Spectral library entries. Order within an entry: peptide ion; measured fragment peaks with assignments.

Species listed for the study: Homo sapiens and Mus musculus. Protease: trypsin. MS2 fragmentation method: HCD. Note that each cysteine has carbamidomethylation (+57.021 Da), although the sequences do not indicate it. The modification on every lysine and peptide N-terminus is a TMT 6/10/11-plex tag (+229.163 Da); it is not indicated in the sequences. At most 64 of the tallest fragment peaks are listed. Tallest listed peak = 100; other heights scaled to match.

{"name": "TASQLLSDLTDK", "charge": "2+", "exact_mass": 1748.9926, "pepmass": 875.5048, "ions": [[1593.869, 16], [1592.877, 10], [1575.860, 4], [1521.825, 5], [1420.790, 3], [1375.740, 9], [1374.757, 7], [1373.725, 4], [1349.741, 4], [1134.663, 5], [1046.574, 14], [1045.571, 10, "b8"], [1021.583, 8], [1020.574, 6, "y7"], [994.557, 3], [971.559, 6], [920.490, 3], [908.492, 8, "y6 13C"], [907.488, 7, "y6"], [895.502, 4], [866.999, 7, "prec-NH3++"], [853.990, 4], [843.508, 9, "b6"], [836.473, 3], [780.477, 4], [757.464, 7], [730.429, 15, "b5"], [705.432, 14, "y4"], [702.428, 3], [667.396, 3], [660.323, 3], [658.397, 9], [617.344, 19, "b4"], [592.348, 7, "y3"], [589.350, 5, "a4"], [559.327, 10], [506.315, 4], [504.335, 4], [491.303, 7, "y2"], [489.288, 9, "b3"], [473.328, 8], [430.285, 3], [402.254, 9, "b2"], [377.236, 6], [376.275, 55, "y1"], [374.259, 4, "a2"], [349.242, 6], [343.253, 4], [331.218, 13, "b1"], [329.240, 3], [317.202, 4], [303.223, 5, "a1"], [287.190, 3], [248.180, 12], [230.170, 100, "tag ion"], [188.159, 5], [186.152, 4], [176.159, 6], [175.155, 4], [175.118, 4], [173.149, 5], [136.075, 5], [120.080, 4], [110.071, 10]]}
Est. probability: 0.99

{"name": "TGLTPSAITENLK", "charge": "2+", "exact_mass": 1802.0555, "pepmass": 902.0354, "ions": [[1647.892, 10], [1645.911, 16], [1644.930, 7], [1427.773, 6, "b12"], [1314.717, 8, "b11"], [1302.733, 9, "y10"], [1201.693, 36, "y9"], [1200.676, 7, "b10"], [1154.654, 18], [1083.617, 21], [1071.630, 6, "b9"], [1017.610, 6, "y7"], [996.523, 13], [970.565, 9, "b8"], [946.588, 5, "y6"], [913.494, 10], [893.018, 14, "prec-H2O++"], [880.020, 8], [869.972, 6], [857.492, 21, "b7"], [833.484, 22, "y5"], [786.448, 8, "b6"], [757.403, 22], [713.472, 47], [695.461, 16], [642.374, 40], [624.424, 7], [603.397, 19, "y3"], [602.369, 46, "b4"], [584.357, 7, "b4-H2O"], [574.375, 14, "a4"], [558.350, 7], [555.406, 27], [521.326, 8], [505.316, 24], [501.322, 45, "b3"], [489.358, 14, "y2"], [473.327, 28, "a3"], [442.322, 30], [433.298, 6], [392.165, 9], [388.238, 27, "b2"], [376.274, 61, "y1"], [371.154, 16], [364.165, 5], [331.216, 13, "b1"], [329.238, 28], [328.164, 5], [303.222, 11, "a1"], [301.242, 15], [287.191, 7], [248.180, 13], [245.094, 20], [238.118, 5], [230.169, 100, "tag ion"], [230.145, 6], [188.159, 5], [186.152, 8], [181.096, 5], [175.155, 6], [173.148, 6], [149.293, 7], [120.080, 7], [110.071, 5]]}
Est. probability: 0.99

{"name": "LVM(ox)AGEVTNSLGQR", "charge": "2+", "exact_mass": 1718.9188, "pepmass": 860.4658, "ions": [[1500.810, 18], [1498.809, 21], [1497.813, 10], [1483.765, 4], [1426.774, 11], [1313.687, 25, "y13-CH4SO"], [1214.615, 28, "y12-CH4SO"], [1188.595, 4], [1131.580, 15, "y11"], [1129.573, 10], [1114.551, 4, "y11-NH3"], [1096.620, 4, "b9-CH4SO"], [1060.542, 12, "y10"], [1056.549, 4], [945.520, 4, "b7"], [881.536, 14, "b7-CH4SO"], [874.476, 14, "y8"], [852.945, 4], [846.460, 6, "b6"], [828.470, 76, "prec-CH4SO++"], [819.953, 4], [806.464, 4], [782.464, 20, "b6-CH4SO"], [775.409, 7, "y7"], [760.438, 9], [741.343, 4], [677.348, 5], [674.358, 9, "y6"], [653.421, 4, "b5-CH4SO"], [601.337, 6], [596.397, 5, "b4-CH4SO"], [594.314, 6], [589.361, 5, "b3"], [576.298, 4], [560.320, 6, "y5"], [548.282, 5], [543.374, 5], [525.360, 11, "b3-CH4SO"], [473.283, 4, "y4"], [471.312, 4], [442.323, 24, "b2"], [440.215, 6], [430.285, 9], [414.328, 44, "a2"], [376.275, 11], [365.236, 4], [360.199, 5, "y3"], [359.215, 7], [343.254, 58, "b1"], [343.175, 4, "y3-NH3"], [326.144, 7], [317.201, 5], [315.259, 40, "a1"], [313.177, 4], [286.150, 4, "y2-NH3"], [273.212, 11], [255.144, 12], [248.180, 10], [230.170, 100, "tag ion"], [188.159, 9], [186.152, 4], [178.303, 5], [175.118, 17, "y1"], [158.092, 5, "y1-NH3"]]}
Est. probability: 0.99

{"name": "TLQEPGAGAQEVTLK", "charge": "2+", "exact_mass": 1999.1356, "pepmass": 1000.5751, "ions": [[1846.008, 7], [1843.002, 8], [1428.773, 7, "y12"], [1410.752, 10, "b12"], [1311.673, 14, "b11"], [1299.743, 66, "y11"], [1202.690, 6, "y10"], [1182.624, 7, "b10"], [1145.650, 11], [1074.633, 15, "y8"], [1054.568, 12, "b9"], [1017.609, 6, "y7"], [991.566, 12, "prec-H2O++"], [983.530, 14, "b8"], [946.579, 9, "y6"], [934.506, 7], [926.514, 16, "b7"], [898.521, 8, "a7"], [855.475, 14, "b6"], [818.518, 17, "y5"], [811.388, 6], [793.380, 7], [710.344, 12], [701.403, 91, "b4"], [689.476, 25, "y4"], [682.352, 7], [673.408, 45, "a4"], [671.316, 13], [670.313, 10], [657.435, 7], [650.375, 9, "y11++"], [611.277, 19], [590.407, 54, "y3"], [572.361, 82, "b3"], [544.365, 25, "a3"], [537.274, 13], [535.275, 14], [489.360, 27, "y2"], [482.235, 12, "internal-PGAGAQ"], [469.297, 8], [465.208, 6], [461.328, 10], [445.313, 6], [444.302, 54, "b2"], [443.316, 16], [416.306, 19, "a2"], [400.275, 23], [394.173, 9], [376.275, 70, "y1"], [372.281, 8], [354.178, 9, "internal-PGAGA"], [344.213, 7], [331.218, 54, "b1"], [303.222, 17, "a1"], [301.207, 10], [287.191, 12], [283.139, 9, "internal-PGAG"], [248.181, 17], [230.170, 100, "tag ion"], [226.118, 7, "internal-PGA"], [188.159, 8], [176.159, 8], [175.156, 7], [173.149, 11]]}
Est. probability: 0.99

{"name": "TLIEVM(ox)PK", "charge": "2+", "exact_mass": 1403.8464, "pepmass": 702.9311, "ions": [[1247.685, 3], [1217.670, 4], [1185.731, 7], [1183.723, 12], [1182.724, 6], [1111.679, 3], [1010.646, 3, "y7-CH4SO"], [961.552, 3, "y6"], [949.485, 3], [897.553, 8, "y6-CH4SO"], [868.533, 11, "b6-CH4SO"], [840.447, 4], [785.493, 24, "b5"], [784.476, 10, "y5-CH4SO"], [757.500, 18, "a5"], [695.421, 5], [693.916, 3], [686.428, 37, "b4"], [672.367, 3], [670.930, 100, "prec-CH4SO++"], [661.929, 5], [658.436, 5, "a4"], [655.434, 11, "y4-CH4SO"], [648.916, 3], [620.362, 5, "y3"], [557.384, 24, "b3"], [556.365, 23, "y3-CH4SO"], [529.390, 5, "a3"], [473.328, 50, "y2"], [471.312, 9], [463.308, 3], [444.301, 30, "b2"], [433.296, 4], [430.288, 3], [427.321, 4], [426.288, 2, "b2-H2O"], [416.307, 5, "a2"], [400.277, 3], [376.275, 23, "y1"], [345.198, 4], [344.214, 2], [343.254, 4], [331.218, 25, "b1"], [317.202, 3], [303.223, 6, "a1"], [301.243, 5], [287.191, 5], [273.213, 4], [248.180, 19], [230.170, 84, "tag ion"], [188.160, 8], [187.107, 2], [186.152, 4], [183.055, 3], [178.304, 2], [176.158, 6], [175.156, 4], [175.118, 9], [173.149, 3], [159.091, 4], [156.077, 2], [136.075, 5], [120.080, 3], [110.071, 11]]}
Est. probability: 0.99

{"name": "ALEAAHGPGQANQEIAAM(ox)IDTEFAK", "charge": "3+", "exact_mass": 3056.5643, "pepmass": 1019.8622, "ions": [[1451.705, 8], [1277.687, 26, "y10-CH4SO"], [1206.650, 17, "y9-CH4SO"], [1136.610, 8], [1135.623, 16, "y8-CH4SO"], [1052.575, 16, "y7"], [1002.591, 7], [940.513, 9], [939.496, 29, "y6"], [929.980, 7, "b17++"], [907.519, 7], [900.436, 12], [894.459, 16, "b16++"], [879.481, 22, "b7"], [859.451, 18, "b15++ 13C"], [858.945, 12, "b15++"], [851.407, 8], [850.417, 16], [824.468, 38, "y5"], [822.462, 51, "b6"], [810.427, 8], [802.903, 54, "b14++ 13C"], [802.405, 46, "b14++"], [794.461, 26], [793.891, 17, "b14-NH3++"], [788.407, 9], [780.908, 10], [753.368, 18], [738.383, 28, "b13++ 13C"], [737.879, 22, "b13++"], [724.413, 9], [723.421, 17, "y4"], [690.355, 7], [685.405, 84, "b5"], [682.364, 10], [673.854, 25, "b12++"], [665.341, 7, "b12-NH3++"], [663.363, 11], [657.407, 13, "a5"], [631.393, 15], [616.831, 14, "b11++"], [614.368, 42, "b4"], [603.333, 7], [594.379, 36, "y3"], [581.315, 28, "b10++"], [567.315, 12], [556.269, 7], [543.333, 38, "b3"], [526.297, 16], [525.798, 7], [517.286, 9, "b9++"], [473.327, 40], [447.311, 38, "y2"], [440.248, 25, "b7++"], [414.290, 13, "b2"], [411.735, 9, "b6++"], [376.275, 57, "y1"], [340.159, 8, "internal-GPGQ"], [317.201, 9], [301.206, 20, "b1"], [283.140, 12, "internal-PGQ"], [248.180, 14], [230.169, 100, "tag ion"], [110.071, 12, "immonium H"]]}
Est. probability: 0.99